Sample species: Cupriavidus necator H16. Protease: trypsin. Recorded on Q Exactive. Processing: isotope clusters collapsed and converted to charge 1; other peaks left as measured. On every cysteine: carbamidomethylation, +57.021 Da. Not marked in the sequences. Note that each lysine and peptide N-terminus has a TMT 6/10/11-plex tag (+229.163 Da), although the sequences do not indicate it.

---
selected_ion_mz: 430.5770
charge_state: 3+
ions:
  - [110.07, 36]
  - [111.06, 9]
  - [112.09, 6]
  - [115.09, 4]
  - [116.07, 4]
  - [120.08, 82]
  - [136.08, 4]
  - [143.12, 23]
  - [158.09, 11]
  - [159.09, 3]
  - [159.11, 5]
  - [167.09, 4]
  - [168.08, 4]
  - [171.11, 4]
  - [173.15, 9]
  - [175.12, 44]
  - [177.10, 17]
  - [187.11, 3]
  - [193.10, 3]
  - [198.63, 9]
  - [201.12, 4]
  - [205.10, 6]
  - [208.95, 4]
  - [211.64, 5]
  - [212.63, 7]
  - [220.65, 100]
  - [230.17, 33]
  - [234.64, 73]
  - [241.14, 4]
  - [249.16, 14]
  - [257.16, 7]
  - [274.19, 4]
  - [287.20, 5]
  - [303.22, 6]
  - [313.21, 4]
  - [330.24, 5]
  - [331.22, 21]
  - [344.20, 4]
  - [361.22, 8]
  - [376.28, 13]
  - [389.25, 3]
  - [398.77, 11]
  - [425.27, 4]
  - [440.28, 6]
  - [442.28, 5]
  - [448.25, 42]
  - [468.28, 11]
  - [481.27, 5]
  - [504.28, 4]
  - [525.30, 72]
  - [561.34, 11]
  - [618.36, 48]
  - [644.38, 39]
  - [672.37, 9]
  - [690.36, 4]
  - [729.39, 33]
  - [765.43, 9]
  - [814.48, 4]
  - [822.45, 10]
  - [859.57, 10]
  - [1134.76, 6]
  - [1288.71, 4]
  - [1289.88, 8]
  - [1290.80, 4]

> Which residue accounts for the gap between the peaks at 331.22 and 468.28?
The interval measures 137.06 and matches histidine (H), residue mass 137.06.

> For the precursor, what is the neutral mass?
Subtract 1.00728 from the m/z and multiply the result by 3: 1288.709 Da.

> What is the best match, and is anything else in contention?
THGFGLSSVR [very high, 99%]

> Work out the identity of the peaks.
175.12 y1, 274.19 y2, 361.22 y3, 448.25 y4, 561.34 y5, 618.36 y6, 765.43 y7, 822.45 y8, 331.22 b1, 468.28 b2, 234.64 b2++, 525.30 b3, 672.37 b4, 729.39 b5, 158.09 y1-NH3, 257.16 y2-NH3, 344.20 y3-NH3, 303.22 a1, 440.28 a2, 644.38 a4, 143.12 internal-GL-CO, 159.11 internal-SV-CO, 171.11 internal-GL, 177.10 internal-GF-CO, 187.11 internal-SV, 201.12 internal-LS, 205.10 internal-GF, 110.07 imm. H, 112.09 imm. R-NH3, 120.08 imm. F, 230.17 tag ion